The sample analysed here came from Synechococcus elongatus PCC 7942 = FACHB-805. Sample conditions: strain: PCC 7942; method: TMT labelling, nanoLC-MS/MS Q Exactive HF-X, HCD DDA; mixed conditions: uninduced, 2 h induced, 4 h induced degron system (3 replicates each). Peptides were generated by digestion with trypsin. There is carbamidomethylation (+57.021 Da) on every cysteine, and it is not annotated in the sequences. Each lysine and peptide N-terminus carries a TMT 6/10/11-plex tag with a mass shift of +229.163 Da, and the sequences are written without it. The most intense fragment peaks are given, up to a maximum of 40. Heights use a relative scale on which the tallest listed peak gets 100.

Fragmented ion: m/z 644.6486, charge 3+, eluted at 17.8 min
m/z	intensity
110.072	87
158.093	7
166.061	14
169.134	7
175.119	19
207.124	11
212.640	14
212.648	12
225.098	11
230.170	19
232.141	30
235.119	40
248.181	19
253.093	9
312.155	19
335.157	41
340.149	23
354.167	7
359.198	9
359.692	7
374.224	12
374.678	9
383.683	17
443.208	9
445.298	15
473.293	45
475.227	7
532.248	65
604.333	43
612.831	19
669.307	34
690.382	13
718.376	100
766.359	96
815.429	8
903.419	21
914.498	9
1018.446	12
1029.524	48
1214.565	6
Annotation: 718.376 [b5], 766.359 [y8], 110.072 [imm(H)], 532.248 [y6], 1029.524 [b8], 473.293 [b3], 604.333 [b4], 335.157 [y7^2], 235.119 [int(HP)], 669.307 [y7], 232.141 [y2], 903.419 [y9], 312.155 [int(PVD)], 175.119 [y1], 230.170 [intact tag], 383.683 [y8^2], 445.298 [a3], 690.382 [a5], 374.224 [b2], 1018.446 [y10], 207.124 [int(HP-CO)], 225.098 [int(DH-CO)], 914.498 [b7], 374.678 [y8-H2O^2], 443.208 [y9-H2O^2], 253.093 [int(DH)], 815.429 [b6], 475.227 [y5], 158.093 [y1-NH3], 1214.565 [y12]
Sequence: GSVMNPVDHPHGGGEGR
How sure: very strong
Not ruled out: none
PTMs: only the fixed ones | Chemical formula: C77[13C]4H127N26[15N]O26S | Theoretical neutral mass: 1930.9271 Da | Precursor error: -1.6 ppm | Intensity explained: 87% | Precursor neutral mass: 1930.924 Da